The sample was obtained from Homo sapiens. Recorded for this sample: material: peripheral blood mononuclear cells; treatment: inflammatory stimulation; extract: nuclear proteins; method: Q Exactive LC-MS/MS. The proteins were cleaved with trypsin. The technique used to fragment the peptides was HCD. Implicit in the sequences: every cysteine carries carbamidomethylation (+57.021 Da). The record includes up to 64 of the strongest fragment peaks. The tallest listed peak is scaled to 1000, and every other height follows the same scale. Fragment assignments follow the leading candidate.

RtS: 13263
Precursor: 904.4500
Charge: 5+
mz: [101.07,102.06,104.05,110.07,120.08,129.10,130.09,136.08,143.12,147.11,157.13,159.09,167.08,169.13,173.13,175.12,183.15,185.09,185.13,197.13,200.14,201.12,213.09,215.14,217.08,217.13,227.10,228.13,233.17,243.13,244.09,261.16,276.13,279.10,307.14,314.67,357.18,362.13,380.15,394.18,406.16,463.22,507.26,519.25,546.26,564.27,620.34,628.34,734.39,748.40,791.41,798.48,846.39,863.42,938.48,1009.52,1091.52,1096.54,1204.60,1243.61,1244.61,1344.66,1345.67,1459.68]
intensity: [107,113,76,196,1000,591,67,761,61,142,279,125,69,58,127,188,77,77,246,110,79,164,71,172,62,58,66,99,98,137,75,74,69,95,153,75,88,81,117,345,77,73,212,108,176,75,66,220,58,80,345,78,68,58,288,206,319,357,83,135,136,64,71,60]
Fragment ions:
175.12 y1 +R
519.25 y4 +TNE
748.40 y6 +TK
863.42 y7 +D
1091.52 y9 +PM
546.26 y9^2
1204.60 y10 +L
846.39 y7-NH3
228.13 int. GGL
276.13 int. FGA
357.18 int. IEN
101.07 imm(Q)
102.06 imm(E)
104.05 imm(M)
120.08 imm(F)
136.08 imm(Y)
Ranking:
1. KVFVGGLSPDTSEEQIKEYFGAFGEIENIELPMDTKTNER (60%)
2. something else (40%)